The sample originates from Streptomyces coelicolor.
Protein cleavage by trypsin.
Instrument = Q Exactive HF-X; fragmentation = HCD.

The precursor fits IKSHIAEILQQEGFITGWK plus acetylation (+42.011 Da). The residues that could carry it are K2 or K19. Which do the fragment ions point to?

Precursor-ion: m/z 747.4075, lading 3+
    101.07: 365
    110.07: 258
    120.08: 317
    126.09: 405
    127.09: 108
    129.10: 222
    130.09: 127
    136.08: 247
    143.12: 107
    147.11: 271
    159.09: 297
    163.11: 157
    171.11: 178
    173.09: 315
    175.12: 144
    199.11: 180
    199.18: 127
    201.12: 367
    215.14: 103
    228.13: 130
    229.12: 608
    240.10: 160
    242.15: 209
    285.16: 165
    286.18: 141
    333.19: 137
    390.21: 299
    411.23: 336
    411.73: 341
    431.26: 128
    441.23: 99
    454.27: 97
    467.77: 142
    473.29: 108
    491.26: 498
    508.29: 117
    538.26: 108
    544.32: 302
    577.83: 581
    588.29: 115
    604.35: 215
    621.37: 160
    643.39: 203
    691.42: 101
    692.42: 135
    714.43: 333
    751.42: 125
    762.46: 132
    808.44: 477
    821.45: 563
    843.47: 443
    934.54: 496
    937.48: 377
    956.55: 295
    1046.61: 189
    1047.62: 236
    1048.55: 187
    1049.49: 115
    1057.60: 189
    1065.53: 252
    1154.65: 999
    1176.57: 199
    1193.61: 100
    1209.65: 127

The signal assigned to y4 at 491.26, b7 at 821.45 and b8 at 934.54 is compatible with K2 and not with K19. K2 carries the modification: IK[Acetyl]SHIAEILQQEGFITGWK.

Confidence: 99%
Matched peaks: 821.45 (b7) | 491.26 (y4) | 934.54 (b8) | 808.44 (y7) | 126.09 (Imm-K(ac)-NH3) | 937.48 (y8) | 101.07 (Imm-Q) | 411.73 (b7++ M+1) | 411.23 (b7++) | 120.08 (Imm-F) | 390.21 (y3) | 159.09 (Imm-W) | 147.11 (y1) | 110.07 (Imm-H) | 1065.53 (y9) | 1047.62 (b9) | 129.10 (y1-H2O) | 604.35 (y5) | 1176.57 (y10-NH3) | 621.37 (b5) | 467.77 (b8++) | 333.19 (y2) | 130.09 (y1-NH3) | 751.42 (y6) | 508.29 (b4) | 588.29 (y10-H2O++) | 143.12 (Imm-K(ac)) | 1193.61 (y10)